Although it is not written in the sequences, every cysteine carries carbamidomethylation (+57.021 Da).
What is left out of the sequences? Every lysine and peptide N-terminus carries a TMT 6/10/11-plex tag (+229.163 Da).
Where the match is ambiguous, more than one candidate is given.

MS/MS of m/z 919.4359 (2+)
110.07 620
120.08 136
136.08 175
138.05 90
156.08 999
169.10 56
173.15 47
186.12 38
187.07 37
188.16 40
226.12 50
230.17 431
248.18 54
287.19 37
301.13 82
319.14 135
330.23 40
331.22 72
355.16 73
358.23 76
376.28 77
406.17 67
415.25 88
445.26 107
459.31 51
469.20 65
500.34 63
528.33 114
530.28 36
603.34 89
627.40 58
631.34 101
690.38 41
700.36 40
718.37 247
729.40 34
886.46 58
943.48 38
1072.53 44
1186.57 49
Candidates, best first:
#1 TNWSPAGENVFSYH (high)
Modifications: only the fixed ones
Calculated monoisotopic mass: 1836.8634 Da
Backbone bonds with an ion: 11 of 13
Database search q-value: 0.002
Species: Homo sapiens
Observed mass: 1836.857 Da
Residues whose order the peaks leave open: P5-A6, V10-F11
Annotated peaks: 110.07 -> immonium H | 120.08 -> immonium F | 136.08 -> immonium Y | 156.08 -> y1 | 169.10 -> PA internal | 187.07 -> GE internal | 226.12 -> PAG internal | 230.17 -> intact tag | 301.13 -> y2-18 | 319.14 -> y2 | 331.22 -> b1 | 355.16 -> PAGE internal | 406.17 -> y3 | 445.26 -> b2 | 469.20 -> PAGEN internal | 603.34 -> a3 | 631.34 -> b3 | 690.38 -> a4 | 700.36 -> b4-18 | 718.37 -> b4 | 886.46 -> b6 | 943.48 -> b7 | 1072.53 -> b8 | 1186.57 -> b9

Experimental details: The sample comes from Homo sapiens. Experimental condition: run type: fraction series; material: corneal stroma tissue (surgical lenticule); clinical group: myopia; tmt channels: low myopia (3 pools) and high myopia (3 pools); fraction: fraction 8. Protein cleavage by trypsin. Fragmentation was carried out by HCD, with Q Exactive as the instrument.